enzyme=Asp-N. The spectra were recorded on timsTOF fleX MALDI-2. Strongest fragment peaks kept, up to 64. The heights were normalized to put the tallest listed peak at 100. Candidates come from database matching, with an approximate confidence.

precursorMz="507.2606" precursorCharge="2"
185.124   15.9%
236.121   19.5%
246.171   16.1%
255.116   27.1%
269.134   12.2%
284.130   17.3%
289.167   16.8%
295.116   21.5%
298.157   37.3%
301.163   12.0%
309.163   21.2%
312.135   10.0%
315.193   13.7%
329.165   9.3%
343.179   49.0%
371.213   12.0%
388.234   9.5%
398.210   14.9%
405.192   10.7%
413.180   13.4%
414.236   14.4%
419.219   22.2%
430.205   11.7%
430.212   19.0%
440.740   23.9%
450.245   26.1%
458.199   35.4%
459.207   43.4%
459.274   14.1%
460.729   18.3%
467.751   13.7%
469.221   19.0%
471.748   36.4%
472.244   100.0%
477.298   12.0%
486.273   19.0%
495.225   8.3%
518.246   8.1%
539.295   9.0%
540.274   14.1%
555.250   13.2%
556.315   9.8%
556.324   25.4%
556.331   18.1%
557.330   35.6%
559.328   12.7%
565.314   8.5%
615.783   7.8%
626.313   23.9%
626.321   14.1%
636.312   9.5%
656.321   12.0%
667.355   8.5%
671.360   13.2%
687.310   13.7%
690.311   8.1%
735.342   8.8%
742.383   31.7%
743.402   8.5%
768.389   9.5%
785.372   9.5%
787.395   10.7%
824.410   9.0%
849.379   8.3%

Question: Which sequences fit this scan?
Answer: DRGEPVNRA [99%]

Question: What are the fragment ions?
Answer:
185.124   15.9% [unknown]
236.121   19.5% [unknown]
246.171   16.1% [unknown]
255.116   27.1% [unknown]
269.134   12.2% [unknown]
284.130   17.3% [unknown]
289.167   16.8% [unknown]
295.116   21.5% [unknown]
298.157   37.3% [unknown]
301.163   12.0% [a3]
309.163   21.2% [unknown]
312.135   10.0% [b3-NH3]
315.193   13.7% [unknown]
329.165   9.3% [unknown]
343.179   49.0% [y6++]
371.213   12.0% [unknown]
388.234   9.5% [unknown]
398.210   14.9% [unknown]
405.192   10.7% [unknown]
413.180   13.4% [unknown]
414.236   14.4% [unknown]
419.219   22.2% [unknown]
430.205   11.7% [a4]
430.212   19.0% [unknown]
440.740   23.9% [y8-H2O++]
450.245   26.1% [unknown]
458.199   35.4% [b4]
459.207   43.4% [unknown]
459.274   14.1% [y4]
460.729   18.3% [unknown]
467.751   13.7% [unknown]
469.221   19.0% [unknown]
471.748   36.4% [unknown]
472.244   100.0% [unknown]
477.298   12.0% [unknown]
486.273   19.0% [unknown]
495.225   8.3% [unknown]
518.246   8.1% [unknown]
539.295   9.0% [y5-NH3]
540.274   14.1% [unknown]
555.250   13.2% [b5]
556.315   9.8% [unknown]
556.324   25.4% [y5]
556.331   18.1% [unknown]
557.330   35.6% [unknown]
559.328   12.7% [unknown]
565.314   8.5% [unknown]
615.783   7.8% [unknown]
626.313   23.9% [unknown]
626.321   14.1% [unknown]
636.312   9.5% [b6-H2O]
656.321   12.0% [unknown]
667.355   8.5% [y6-H2O]
671.360   13.2% [unknown]
687.310   13.7% [unknown]
690.311   8.1% [unknown]
735.342   8.8% [unknown]
742.383   31.7% [y7]
743.402   8.5% [unknown]
768.389   9.5% [unknown]
785.372   9.5% [unknown]
787.395   10.7% [unknown]
824.410   9.0% [unknown]
849.379   8.3% [unknown]